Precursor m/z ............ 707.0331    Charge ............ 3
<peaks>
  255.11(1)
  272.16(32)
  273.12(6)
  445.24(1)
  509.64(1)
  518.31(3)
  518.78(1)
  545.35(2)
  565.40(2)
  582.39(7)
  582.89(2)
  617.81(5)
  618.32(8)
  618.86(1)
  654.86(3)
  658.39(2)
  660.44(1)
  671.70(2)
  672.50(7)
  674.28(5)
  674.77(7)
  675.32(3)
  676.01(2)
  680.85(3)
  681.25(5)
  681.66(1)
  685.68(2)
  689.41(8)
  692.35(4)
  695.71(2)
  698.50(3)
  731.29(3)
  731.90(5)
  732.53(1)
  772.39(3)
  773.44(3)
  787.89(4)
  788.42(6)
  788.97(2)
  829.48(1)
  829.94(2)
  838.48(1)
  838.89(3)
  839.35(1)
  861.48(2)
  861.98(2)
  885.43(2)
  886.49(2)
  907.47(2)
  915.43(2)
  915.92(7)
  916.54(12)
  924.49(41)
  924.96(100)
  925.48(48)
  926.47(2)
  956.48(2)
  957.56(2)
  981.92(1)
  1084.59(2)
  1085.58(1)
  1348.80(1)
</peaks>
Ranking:
1. [TMTpro]-SYHGGTQQAINLTGDPR [very strong, 99%]
Precursor mass error: -0.2 ppm | Matched intensity: 43% | Taxon: Streptomyces formicae
Ion assignments: 272.16 is y2, 518.31 is b7++, 582.39 is b8++, 617.81 is b9++, 692.35 is b3, 772.39 is y7, 787.89 is b12++, 885.43 is y8, 907.47 is b6, 915.43 is b15-H2O++, 924.96 is b15++, 956.48 is y9, 1084.59 is y10, 1085.58 is y10 isotope

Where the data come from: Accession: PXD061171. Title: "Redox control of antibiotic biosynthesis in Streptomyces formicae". Biological source: Streptomyces formicae. Experimental condition: material: whole-cell biomass; medium: SFM agar; time: 5 days growth. enzyme=trypsin. Setup: Orbitrap Eclipse, CID. Fragment m/z values are accurate only to about 0.5.